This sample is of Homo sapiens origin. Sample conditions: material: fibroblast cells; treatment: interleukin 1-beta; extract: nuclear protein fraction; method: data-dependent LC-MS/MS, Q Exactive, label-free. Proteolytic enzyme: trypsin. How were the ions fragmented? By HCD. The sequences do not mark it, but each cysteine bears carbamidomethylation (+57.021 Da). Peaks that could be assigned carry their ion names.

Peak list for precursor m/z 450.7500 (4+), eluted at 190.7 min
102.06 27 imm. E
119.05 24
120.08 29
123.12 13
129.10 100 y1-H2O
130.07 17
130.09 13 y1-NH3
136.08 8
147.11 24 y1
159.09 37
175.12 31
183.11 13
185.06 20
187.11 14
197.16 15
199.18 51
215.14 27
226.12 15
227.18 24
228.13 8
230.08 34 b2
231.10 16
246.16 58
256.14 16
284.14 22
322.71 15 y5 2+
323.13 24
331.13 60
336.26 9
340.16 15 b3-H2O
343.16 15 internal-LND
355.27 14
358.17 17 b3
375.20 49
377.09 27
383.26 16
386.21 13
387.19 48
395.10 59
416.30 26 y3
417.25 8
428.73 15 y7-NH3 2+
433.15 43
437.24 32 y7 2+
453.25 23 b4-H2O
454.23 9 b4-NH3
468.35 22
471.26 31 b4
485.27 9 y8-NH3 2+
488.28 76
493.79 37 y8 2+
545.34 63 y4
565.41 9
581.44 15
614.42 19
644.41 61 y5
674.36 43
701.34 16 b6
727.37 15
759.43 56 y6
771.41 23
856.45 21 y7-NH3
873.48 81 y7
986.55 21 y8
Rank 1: DNKITELLNDVERLK
Reliability: 90%
Elemental formula: C77H134N22O27 | Calculated mass: 1798.9789 Da | Precursor error: -4.4 ppm | Bond coverage: 11 of 14 | Protein match: Uveal autoantigen with coiled-coil domains and ankyrin repeats (UACA, Q9BZF9) | Protein's organism: Homo sapiens | Neutral mass: 1798.971 Da